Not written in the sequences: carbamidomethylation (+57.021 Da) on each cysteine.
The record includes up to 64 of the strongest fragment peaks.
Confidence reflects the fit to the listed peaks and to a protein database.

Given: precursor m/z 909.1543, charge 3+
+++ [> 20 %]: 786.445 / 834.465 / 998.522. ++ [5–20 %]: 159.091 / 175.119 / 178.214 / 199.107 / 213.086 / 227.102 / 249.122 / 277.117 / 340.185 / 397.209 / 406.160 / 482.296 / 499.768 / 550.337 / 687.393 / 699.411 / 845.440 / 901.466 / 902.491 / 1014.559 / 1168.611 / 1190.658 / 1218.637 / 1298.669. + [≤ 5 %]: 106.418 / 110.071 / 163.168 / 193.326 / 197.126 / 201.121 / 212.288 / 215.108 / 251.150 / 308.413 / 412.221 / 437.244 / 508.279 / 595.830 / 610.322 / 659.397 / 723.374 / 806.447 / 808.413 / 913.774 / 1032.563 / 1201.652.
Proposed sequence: SLVHLHFPTWPELGLPDSPSNLLR
Match confidence: high, 99%
Mods: none
Molecular formula: C127H193N33O34
Calculated mass: 2724.4388 Da
Error: +0.8 ppm
Explained intensity: 72%
Cleavages seen: 13 of 23
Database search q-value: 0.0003
Measured neutral mass: 2724.441 Da
Assignments:
immonium H	110.071
immonium W	159.091
y1	175.119
int PT	199.107
b2	201.121
int PD	213.086
int PE	227.102
int HL	251.150
int PEL	340.185
int PELG	397.209
b4	437.244
y9²⁺	499.768
b5	550.337
a6	659.397
b6	687.393
y6	699.411
y7	786.445
b7	834.465
y8	901.466
y9	998.522
b9-H2O	1014.559
b9	1032.563
y11	1168.611
b10	1218.637

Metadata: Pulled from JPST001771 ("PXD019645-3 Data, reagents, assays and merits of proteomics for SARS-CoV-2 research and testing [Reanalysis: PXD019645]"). Sample details: material: cells. The digest was prepared with trypsin. The instrument was Orbitrap Fusion Lumos.